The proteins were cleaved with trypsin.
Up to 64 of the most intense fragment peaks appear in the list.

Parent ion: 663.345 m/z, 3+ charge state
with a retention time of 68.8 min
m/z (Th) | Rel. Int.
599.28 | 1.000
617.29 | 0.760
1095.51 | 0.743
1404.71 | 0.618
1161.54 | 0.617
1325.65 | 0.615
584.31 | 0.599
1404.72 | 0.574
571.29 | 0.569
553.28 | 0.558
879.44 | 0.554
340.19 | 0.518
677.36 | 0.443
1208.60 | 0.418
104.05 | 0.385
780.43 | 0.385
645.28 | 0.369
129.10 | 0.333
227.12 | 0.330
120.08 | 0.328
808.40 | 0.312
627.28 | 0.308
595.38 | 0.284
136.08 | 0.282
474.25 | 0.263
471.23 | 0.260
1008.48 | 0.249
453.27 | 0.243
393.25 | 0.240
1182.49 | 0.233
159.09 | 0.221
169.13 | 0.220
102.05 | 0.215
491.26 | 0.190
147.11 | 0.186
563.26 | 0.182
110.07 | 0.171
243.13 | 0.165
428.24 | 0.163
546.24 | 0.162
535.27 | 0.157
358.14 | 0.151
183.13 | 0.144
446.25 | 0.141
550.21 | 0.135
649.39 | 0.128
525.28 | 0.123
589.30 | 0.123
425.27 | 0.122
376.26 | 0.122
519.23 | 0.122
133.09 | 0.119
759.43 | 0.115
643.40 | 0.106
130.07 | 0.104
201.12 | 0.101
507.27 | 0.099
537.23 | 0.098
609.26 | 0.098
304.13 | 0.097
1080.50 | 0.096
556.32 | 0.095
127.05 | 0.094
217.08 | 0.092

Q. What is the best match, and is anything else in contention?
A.
#1 MPELIPVLSEAMWDTKK [high]

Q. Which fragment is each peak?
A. 147.11: y(1), 376.26: y(3), 677.36: y(5), 808.40: y(6), 879.44: y(7), 1008.48: y(8), 1095.51: y(9), 1208.60: y(10), 1404.72: y(12), 358.14: b(3), 471.23: b(4), 584.31: b(5), 780.43: b(7), 129.10: y(1)-H2O, 340.19: internal PEL, 453.27: internal PELI, 649.39: internal PELIPV, 102.05: imm. E, 104.05: imm. M